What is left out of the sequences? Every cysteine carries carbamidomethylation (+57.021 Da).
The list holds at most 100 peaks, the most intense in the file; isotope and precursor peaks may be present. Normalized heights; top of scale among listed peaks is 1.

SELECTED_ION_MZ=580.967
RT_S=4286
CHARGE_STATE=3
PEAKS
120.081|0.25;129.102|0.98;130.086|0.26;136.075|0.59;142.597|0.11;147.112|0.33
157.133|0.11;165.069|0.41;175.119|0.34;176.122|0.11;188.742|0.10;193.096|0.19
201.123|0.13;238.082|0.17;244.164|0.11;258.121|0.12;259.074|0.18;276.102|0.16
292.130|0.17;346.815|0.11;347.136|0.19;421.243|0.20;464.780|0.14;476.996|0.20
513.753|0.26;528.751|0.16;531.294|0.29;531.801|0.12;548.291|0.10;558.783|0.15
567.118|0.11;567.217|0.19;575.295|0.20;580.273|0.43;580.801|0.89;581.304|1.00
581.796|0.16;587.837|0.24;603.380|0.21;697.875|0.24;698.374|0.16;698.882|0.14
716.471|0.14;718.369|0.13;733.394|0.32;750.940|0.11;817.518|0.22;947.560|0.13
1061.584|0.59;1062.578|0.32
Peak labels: 129.102: y1-H2O, 130.086: y1-NH3, 136.075: immonium Y, 147.112: y1, 201.123: int(SL), 259.074: b2-NH3, 276.102: b2, 292.130: int(AGY), 347.136: b3, 464.780: y8-H2O(2+), 531.294: y9(2+), 567.217: b5, 575.295: prec-NH3(3+), 587.837: y10(2+), 603.380: y5, 697.875: y12(2+), 698.374: y12(2+) iso1, 698.882: y12(2+) iso2, 716.471: y6, 733.394: y13(2+), 817.518: y7, 1061.584: y9
Best candidate: M(ox)QAGYIDETLKQSLK, 99%
Formula: C75H125N19O26S; Theoretical neutral mass: 1739.8764 Da; Matched intensity: 48%; Bond coverage: 8 of 14; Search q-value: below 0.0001; Organism: Bacillus atrophaeus; Order not fixed by the main ion series: M1-Q2, G4-Y5, D7-E8, K11-L14

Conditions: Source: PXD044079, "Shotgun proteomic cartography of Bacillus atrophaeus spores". The sample was prepared from Bacillus atrophaeus ATCC 9372. Shotgun proteomics was used to catalogue the proteome of Bacillus atrophaeus spores, a biological indicator used to test decontamination procedures. Four spore protein samples were analysed. Recorded for this sample: strain: ATCC 9372; material: spores; extract: SDS-PAGE single band, trypsin digest. Digestion: trypsin. MS instrument: Q Exactive HF.